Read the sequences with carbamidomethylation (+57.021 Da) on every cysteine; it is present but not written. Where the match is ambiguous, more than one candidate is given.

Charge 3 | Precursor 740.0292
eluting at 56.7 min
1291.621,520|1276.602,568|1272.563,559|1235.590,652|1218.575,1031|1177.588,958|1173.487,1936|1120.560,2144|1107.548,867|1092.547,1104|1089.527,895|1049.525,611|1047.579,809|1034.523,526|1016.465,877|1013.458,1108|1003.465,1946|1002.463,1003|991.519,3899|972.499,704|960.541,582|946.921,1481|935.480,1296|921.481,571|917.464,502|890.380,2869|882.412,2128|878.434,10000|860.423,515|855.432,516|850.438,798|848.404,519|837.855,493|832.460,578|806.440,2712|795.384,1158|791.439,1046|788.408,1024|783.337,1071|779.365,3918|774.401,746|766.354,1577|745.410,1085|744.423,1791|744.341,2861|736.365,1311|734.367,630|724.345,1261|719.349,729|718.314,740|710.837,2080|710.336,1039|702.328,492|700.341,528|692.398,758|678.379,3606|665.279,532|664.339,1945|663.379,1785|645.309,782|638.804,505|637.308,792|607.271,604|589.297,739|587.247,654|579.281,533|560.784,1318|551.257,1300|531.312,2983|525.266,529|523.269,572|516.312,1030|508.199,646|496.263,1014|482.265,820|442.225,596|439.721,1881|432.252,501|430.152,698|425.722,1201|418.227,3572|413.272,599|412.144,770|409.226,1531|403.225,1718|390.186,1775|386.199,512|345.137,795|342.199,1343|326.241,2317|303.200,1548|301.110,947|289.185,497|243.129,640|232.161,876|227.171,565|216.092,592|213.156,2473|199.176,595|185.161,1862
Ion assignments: 409.226 [y3] | 523.269 [y4] | 637.308 [y5] | 724.345 [y6] | 795.384 [y7] | 882.412 [y8] | 1013.458 [y9] | 1173.487 [y10] | 587.247 [y10++] | 1272.563 [y11] | 718.314 [y12++] | 890.380 [y15++] | 946.921 [y16++] | 1003.465 [y17++] | 213.156 [b2] | 326.241 [b3] | 837.855 [y14-H2O++]
Call: LVLLSQEYVCMSASNNPHR (99%)
Mods: only the fixed ones; Elemental formula: C94H152N28O30S2; Calculated mass: 2217.0671 Da; Precursor error: -0.6 ppm; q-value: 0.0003; Source protein: Tail tubular protein B (gp34, A9J7C0); Precursor neutral mass: 2217.066 Da; Order not shown by the fragments: L1-V2, S5-E7, P17-R19

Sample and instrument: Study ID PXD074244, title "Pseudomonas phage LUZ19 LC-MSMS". Origin (species): Pseudomonas phage LUZ19. The peptides result from digestion with trypsin. For these measurements the instrument was impact II.